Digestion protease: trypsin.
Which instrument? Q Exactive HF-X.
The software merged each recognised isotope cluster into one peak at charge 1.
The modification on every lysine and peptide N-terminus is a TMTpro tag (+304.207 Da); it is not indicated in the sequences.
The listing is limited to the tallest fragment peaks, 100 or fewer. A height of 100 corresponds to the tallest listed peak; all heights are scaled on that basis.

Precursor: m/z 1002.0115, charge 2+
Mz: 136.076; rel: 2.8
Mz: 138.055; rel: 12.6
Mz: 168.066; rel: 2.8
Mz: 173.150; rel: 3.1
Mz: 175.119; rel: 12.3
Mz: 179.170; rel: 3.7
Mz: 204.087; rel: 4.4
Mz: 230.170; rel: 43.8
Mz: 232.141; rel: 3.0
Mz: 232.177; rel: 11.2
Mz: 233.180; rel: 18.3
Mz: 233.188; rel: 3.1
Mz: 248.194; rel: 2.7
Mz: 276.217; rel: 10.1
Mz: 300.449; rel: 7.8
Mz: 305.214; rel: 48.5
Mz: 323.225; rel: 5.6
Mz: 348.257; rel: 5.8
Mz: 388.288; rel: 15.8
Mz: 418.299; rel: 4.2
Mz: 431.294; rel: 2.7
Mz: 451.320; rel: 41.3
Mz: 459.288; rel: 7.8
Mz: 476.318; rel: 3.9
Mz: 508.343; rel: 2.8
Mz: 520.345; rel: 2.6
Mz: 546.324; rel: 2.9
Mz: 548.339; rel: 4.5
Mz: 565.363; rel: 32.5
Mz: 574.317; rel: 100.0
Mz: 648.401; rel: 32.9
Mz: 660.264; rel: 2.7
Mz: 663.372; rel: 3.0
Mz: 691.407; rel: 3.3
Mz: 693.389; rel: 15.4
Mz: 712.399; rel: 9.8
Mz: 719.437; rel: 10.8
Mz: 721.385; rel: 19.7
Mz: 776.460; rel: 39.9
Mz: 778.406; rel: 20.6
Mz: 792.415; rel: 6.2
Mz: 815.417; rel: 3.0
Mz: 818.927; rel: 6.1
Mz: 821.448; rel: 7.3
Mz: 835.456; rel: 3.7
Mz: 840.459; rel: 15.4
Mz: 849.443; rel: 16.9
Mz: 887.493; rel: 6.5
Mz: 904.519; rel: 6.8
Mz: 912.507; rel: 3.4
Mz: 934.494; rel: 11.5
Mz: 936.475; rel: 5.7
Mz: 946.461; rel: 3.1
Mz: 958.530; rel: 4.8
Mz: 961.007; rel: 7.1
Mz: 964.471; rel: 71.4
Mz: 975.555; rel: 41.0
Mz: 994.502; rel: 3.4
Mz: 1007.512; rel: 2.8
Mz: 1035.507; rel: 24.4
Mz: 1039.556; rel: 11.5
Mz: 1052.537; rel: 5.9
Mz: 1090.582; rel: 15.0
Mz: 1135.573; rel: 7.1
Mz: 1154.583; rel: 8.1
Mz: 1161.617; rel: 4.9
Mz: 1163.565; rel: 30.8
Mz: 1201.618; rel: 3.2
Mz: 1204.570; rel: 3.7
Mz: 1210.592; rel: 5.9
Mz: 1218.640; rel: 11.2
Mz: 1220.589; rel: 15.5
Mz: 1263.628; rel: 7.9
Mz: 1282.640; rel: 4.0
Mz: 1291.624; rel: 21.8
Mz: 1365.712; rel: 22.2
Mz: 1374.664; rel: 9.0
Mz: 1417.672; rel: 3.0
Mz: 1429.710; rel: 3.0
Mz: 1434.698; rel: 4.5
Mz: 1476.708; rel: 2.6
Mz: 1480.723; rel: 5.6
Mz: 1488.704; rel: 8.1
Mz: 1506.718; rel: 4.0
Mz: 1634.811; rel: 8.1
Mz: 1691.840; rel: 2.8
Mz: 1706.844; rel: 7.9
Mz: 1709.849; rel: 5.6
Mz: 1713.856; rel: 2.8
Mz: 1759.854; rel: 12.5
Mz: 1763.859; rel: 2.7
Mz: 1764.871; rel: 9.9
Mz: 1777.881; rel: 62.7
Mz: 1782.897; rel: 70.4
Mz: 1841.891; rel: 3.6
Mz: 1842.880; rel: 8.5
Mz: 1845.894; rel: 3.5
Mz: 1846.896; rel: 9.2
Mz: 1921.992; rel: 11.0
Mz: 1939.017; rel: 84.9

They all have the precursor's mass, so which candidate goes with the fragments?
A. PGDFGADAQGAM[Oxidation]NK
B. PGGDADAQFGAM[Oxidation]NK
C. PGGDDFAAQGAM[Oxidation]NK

Answer: A, PGDFGADAQGAM[Oxidation]NK.

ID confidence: almost certain
Matched peaks: 451.320 (y1 +K) | 565.363 (y2 +N) | 712.399 (y3 +M[Oxidation]) | 840.459 (y5 +GA) | 1039.556 (y7 +AQ) | 1154.583 (y8 +D) | 1282.640 (y10 +GA) | 1429.710 (y11 +F) | 459.288 (b2 +PG) | 574.317 (b3 +D) | 721.385 (b4 +F) | 778.406 (b5 +G) | 849.443 (b6 +A) | 964.471 (b7 +D) | 1035.507 (b8 +A) | 1163.565 (b9 +Q) | 1220.589 (b10 +G) | 1291.624 (b11 +A) | 548.339 (y2-NH3) | 648.401 (y3-CH4SO) | 719.437 (y4-CH4SO) | 776.460 (y5-CH4SO) | 904.519 (y6-CH4SO) | 975.555 (y7-CH4SO) | 1090.582 (y8-CH4SO) | 1161.617 (y9-CH4SO) | 1218.640 (y10-CH4SO) | 1365.712 (y11-CH4SO) | 946.461 (b7-H2O) | 1374.664 (b12-CH4SO) | 1488.704 (b13-CH4SO) | 431.294 (a2) | 546.324 (a3) | 693.389 (a4) | 821.448 (a6) | 936.475 (a7) | 1007.512 (a8) | 1135.573 (a9) | 1263.628 (a11) | 305.214 (intact tag)